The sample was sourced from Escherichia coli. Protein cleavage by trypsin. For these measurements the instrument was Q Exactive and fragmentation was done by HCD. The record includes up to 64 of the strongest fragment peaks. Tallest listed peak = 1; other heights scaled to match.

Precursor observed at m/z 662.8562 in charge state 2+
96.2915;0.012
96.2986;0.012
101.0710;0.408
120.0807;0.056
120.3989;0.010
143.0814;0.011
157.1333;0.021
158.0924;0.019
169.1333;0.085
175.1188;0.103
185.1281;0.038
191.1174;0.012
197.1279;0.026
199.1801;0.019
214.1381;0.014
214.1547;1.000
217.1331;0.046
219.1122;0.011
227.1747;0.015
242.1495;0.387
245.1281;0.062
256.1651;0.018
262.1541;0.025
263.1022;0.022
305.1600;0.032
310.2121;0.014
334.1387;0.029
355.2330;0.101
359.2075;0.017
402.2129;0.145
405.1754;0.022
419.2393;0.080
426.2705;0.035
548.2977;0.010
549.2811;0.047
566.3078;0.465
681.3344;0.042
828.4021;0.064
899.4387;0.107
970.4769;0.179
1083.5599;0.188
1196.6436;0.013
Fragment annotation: y1 = 175.1188, y3 = 419.2393, y4 = 566.3078, y5 = 681.3344, y6 = 828.4021, y7 = 899.4387, y8 = 970.4769, y9 = 1083.5599, y10 = 1196.6436, b2 = 242.1495, b3 = 355.2330, b4 = 426.2705, y1-NH3 = 158.0924, y2-NH3 = 305.1600, y3-NH3 = 402.2129, y4-H2O = 548.2977, y4-NH3 = 549.2811, a1 = 101.0710, a2 = 214.1547, internal-AA = 143.0814, internal-LA-CO = 157.1333, internal-LA = 185.1281, internal-AF-CO = 191.1174, internal-LL-CO = 199.1801, internal-FP-CO = 217.1331, internal-AF = 219.1122, internal-LL = 227.1747, internal-FP = 245.1281, internal-LAA = 256.1651, internal-FD = 263.1022, internal-AFD = 334.1387, internal-AAFD = 405.1754, immonium F = 120.0807
Putative IDs: {"[+57.0215]-ALLAAFDFPFR": "high"}
PTMs: carbamidomethylation on the N-terminus | Explained intensity: 95% | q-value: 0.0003 | Protein match: Large ribosomal subunit protein uL5 (rplE, P62401) | Observed mass: 1323.698 Da